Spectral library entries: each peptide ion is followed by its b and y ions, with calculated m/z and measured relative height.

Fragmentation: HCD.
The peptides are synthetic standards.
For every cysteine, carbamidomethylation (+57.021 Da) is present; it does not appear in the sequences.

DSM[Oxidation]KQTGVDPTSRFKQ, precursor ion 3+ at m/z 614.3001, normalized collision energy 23
147.076(15) <y1+>
432.240(100) <y7++>
489.754(15) <y8++>
847.912(23) <b15++>
863.473(15) <y7+>
978.420(23) <b9+>

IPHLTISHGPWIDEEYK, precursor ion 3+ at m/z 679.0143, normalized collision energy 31
147.113(51) <y1+>
211.144(23) <b2+>
310.176(100) <y2+>
348.203(41) <b3+>
439.219(19) <y3+>
450.259(9) <b8++>
461.287(9) <b4+>
478.769(8) <b9++>
540.256(43) <y8++>
562.335(9) <b5+>
568.261(36) <y4+>
568.767(12) <y9++>
620.335(11) <b11++>
637.296(29) <y10++>
675.419(3) <b6+>
676.877(3) <b12++>
680.812(25) <y11++>
683.288(49) <y5+>
734.391(6) <b13++>
737.354(11) <y12++>
762.451(9) <b7+>
787.878(46) <y13++>
796.372(51) <y6+>
798.912(6) <b14++>
844.420(69) <y14++>
863.433(6) <b15++>
899.510(4) <b8+>
912.949(39) <y15++>
956.531(5) <b9+>
961.476(9) <y16++>
982.452(35) <y7+>
1079.504(50) <y8+>
1136.526(75) <y9+>
1239.663(3) <b11+>
1273.585(9) <y10+>
1360.617(11) <y11+>
1473.701(3) <y12+>
1574.749(8) <y13+>
1687.833(4) <y14+>

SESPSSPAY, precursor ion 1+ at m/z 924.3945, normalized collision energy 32
182.081(4) <y1+>
217.082(12) <b2+>
253.118(14) <y2+>
304.114(14) <b3+>
350.171(100) <y3+>
401.167(5) <b4+>
437.203(23) <y4+>
488.199(4) <b5+>
575.231(5) <b6+>
621.288(22) <y6+>
672.284(2) <b7+>
708.320(5) <y7+>
743.321(1) <b8+>

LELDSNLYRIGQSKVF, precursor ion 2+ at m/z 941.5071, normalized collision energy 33
166.086(3) <y1+>
243.134(100) <b2+>
265.155(9) <y2+>
356.218(8) <b3+>
393.250(9) <y3+>
471.245(10) <b4+>
480.282(6) <y4+>
558.277(2) <b5+>
665.362(5) <y6+>
672.320(7) <b6+>
706.388(7) <y12++>
763.902(4) <y13++>
778.446(4) <y7+>
785.404(6) <b7+>
809.433(6) <b14++>
820.444(9) <y14++>
858.968(52) <b15++>
884.965(2) <y15++>
934.547(11) <y8+>
948.467(1) <b8+>
1097.610(19) <y9+>
1104.568(19) <b9+>
1210.694(9) <y10+>
1217.652(9) <b10+>
1274.674(6) <b11+>
1324.737(9) <y11+>
1402.733(14) <b12+>
1411.769(13) <y12+>
1489.765(7) <b13+>
1526.796(12) <y13+>
1617.859(5) <b14+>
1639.880(7) <y14+>

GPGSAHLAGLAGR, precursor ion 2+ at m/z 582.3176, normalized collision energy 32
155.081(12) <b2+>
175.119(13) <y1+>
212.103(5) <b3+>
232.140(8) <y2+>
299.135(7) <b4+>
303.178(12) <y3+>
370.172(11) <b5+>
397.735(51) <y8++>
416.262(5) <y4+>
433.254(12) <y9++>
473.283(45) <y5+>
476.770(21) <y10++>
505.281(16) <y11++>
507.231(32) <b6+>
544.320(100) <y6+>
553.807(38) <y12++>
620.315(32) <b7+>
657.404(87) <y7+>
691.352(14) <b8+>
748.374(4) <b9+>
794.463(87) <y8+>
861.458(10) <b10+>
865.500(31) <y9+>
932.495(5) <b11+>
952.532(11) <y10+>
989.516(2) <b12+>
1009.554(35) <y11+>

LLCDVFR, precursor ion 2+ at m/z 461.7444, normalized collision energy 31
175.119(6) <y1+>
227.175(9) <b2+>
322.187(4) <y2+>
348.660(5) <y5++>
405.202(3) <y6++>
421.256(17) <y3+>
536.283(19) <y4+>
696.313(100) <y5+>
809.397(22) <y6+>

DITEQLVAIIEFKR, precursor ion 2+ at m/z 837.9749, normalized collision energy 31
175.119(14) <y1+>
229.118(24) <b2+>
303.214(6) <y2+>
330.166(19) <b3+>
450.282(10) <y3+>
459.209(13) <b4+>
579.325(17) <y4+>
587.267(23) <b5+>
608.874(6) <y10++>
673.396(8) <y11++>
692.409(36) <y5+>
700.351(28) <b6+>
723.919(26) <y12++>
780.461(2) <y13++>
799.420(9) <b7+>
805.493(37) <y6+>
870.457(8) <b8+>
876.530(100) <y7+>
975.599(87) <y8+>
983.541(2) <b9+>
1088.683(49) <y9+>
1216.741(35) <y10+>
1345.784(11) <y11+>
1446.832(9) <y12+>

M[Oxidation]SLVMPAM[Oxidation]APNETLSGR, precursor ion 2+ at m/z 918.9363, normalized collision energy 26
175.119(3) <y1+>
232.140(4) <y2+>
235.075(8) <b2+>
319.172(8) <y3+>
348.159(13) <b3+>
432.257(4) <y4+>
437.225(2) <y8++>
447.227(19) <b4+>
533.304(6) <y5+>
578.268(16) <b5+>
581.780(1) <y11++>
630.306(23) <y12++>
695.826(7) <y13++>
746.358(2) <b7+>
873.442(41) <y8+>
893.393(2) <b8+>
944.480(28) <y9+>
964.430(7) <b9+>
1091.515(10) <y10+>
1162.552(4) <y11+>
1259.605(100) <y12+>
1390.645(15) <y13+>
1489.714(5) <y14+>

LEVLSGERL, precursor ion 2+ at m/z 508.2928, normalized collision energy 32
132.102(3) <y1+>
243.134(100) <b2+>
288.203(4) <y2+>
337.695(2) <y6++>
342.202(21) <b3+>
417.246(1) <y3+>
474.267(19) <y4+>
561.299(88) <y5+>
674.383(78) <y6+>
773.452(92) <y7+>
884.484(5) <b8+>
902.494(19) <y8+>